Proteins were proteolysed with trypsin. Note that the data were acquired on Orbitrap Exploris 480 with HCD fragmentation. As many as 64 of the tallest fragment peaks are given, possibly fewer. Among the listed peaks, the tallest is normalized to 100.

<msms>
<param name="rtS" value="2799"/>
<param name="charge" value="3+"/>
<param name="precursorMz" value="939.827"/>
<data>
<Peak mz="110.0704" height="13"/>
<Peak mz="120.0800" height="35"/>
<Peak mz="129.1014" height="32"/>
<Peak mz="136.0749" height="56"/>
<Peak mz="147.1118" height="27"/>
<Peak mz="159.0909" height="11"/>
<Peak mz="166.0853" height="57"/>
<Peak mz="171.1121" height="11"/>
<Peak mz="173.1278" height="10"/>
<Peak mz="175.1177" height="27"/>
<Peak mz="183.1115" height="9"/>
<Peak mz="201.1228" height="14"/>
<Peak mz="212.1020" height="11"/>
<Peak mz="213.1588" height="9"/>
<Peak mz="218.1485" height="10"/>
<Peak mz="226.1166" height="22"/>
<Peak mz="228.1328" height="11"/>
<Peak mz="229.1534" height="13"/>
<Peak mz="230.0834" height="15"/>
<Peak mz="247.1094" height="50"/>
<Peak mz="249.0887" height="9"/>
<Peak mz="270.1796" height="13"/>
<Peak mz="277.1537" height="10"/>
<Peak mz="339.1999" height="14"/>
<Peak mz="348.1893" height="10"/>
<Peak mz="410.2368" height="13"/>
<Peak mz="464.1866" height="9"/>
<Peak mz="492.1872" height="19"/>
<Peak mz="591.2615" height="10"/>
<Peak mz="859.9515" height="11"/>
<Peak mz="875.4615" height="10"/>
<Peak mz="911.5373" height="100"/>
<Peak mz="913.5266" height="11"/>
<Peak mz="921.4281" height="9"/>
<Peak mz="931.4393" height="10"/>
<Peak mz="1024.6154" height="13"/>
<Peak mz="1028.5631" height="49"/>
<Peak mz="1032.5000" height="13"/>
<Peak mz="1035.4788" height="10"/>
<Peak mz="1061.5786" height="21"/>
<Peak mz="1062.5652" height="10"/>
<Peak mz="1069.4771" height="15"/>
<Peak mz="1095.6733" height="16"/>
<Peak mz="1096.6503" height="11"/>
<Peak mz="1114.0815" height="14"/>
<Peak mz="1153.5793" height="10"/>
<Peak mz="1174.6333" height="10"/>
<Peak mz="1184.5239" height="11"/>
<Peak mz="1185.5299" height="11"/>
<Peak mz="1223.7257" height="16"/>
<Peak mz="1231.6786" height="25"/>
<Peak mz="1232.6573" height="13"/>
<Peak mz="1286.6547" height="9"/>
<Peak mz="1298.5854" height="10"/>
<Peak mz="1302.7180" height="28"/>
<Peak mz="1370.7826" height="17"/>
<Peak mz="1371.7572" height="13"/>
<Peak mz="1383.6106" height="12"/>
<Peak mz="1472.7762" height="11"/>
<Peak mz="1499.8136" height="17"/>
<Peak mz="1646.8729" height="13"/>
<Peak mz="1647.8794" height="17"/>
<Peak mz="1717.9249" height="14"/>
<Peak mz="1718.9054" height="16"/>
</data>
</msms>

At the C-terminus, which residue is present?
Arginine (R)

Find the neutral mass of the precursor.
Using (m/z − 1.00728) × 3, the mass is 2816.459 Da.

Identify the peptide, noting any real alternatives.
VM[Oxidation]MNVGNPQLAFEFQAIPNKGVGLAR [98%]

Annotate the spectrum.
911.5373	y(9)
247.1094	b(2)
1028.5631	y(19)^2
120.0800	imm(F)
175.1177	y(1)
492.1872	b(4)
1499.8136	y(14)
1370.7826	y(13)
1647.8794	y(15) 13C
1223.7257	y(12)
1095.6733	y(11)
1717.9249	y(16)
339.1999	internal PQL
1114.0815	y(21)^2
1024.6154	y(10)
1646.8729	y(15)
410.2368	internal PQLA
270.1796	internal VGL
591.2615	b(5)
1286.6547	b(24)^2
183.1115	b(2)-64

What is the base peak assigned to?
What appears at m/z 911.5373 is y(9), namely the last 9 residues (PNKGVGLAR), charge 1+.

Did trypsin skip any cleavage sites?
Uncut after K20; total 1.